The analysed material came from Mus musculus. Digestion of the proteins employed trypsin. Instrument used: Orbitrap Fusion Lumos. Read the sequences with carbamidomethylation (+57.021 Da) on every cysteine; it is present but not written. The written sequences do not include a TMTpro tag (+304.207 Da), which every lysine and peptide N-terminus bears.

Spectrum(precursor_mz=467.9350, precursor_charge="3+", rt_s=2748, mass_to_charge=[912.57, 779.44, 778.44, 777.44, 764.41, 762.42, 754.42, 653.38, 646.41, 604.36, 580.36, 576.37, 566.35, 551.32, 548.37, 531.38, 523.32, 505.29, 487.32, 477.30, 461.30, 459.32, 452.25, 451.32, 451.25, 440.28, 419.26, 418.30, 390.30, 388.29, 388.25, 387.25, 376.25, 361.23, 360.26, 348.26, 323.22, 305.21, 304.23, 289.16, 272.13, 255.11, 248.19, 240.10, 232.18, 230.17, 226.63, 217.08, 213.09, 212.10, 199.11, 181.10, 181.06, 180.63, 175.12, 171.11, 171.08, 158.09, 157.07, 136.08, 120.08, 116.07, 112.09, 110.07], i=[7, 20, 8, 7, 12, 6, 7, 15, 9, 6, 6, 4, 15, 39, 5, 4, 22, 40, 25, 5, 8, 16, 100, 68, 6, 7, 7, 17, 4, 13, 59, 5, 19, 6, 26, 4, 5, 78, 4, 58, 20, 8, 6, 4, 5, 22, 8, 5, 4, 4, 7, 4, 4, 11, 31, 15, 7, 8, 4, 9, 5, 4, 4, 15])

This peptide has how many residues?
7 residues in total.

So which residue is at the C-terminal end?
Lysine (K).

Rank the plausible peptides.
M[+15.9949]VPTSDK (99%)

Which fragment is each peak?
b1 452.25
intact tag 305.21
y1 451.32
b2 551.32
b2-CH4SO 487.32
a2 523.32
y2 566.35
y3 653.38
y4 754.42

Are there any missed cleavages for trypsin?
Missed sites: 0.

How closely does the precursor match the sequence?
The error is +0.1 ppm, given a calculated m/z of 467.9350.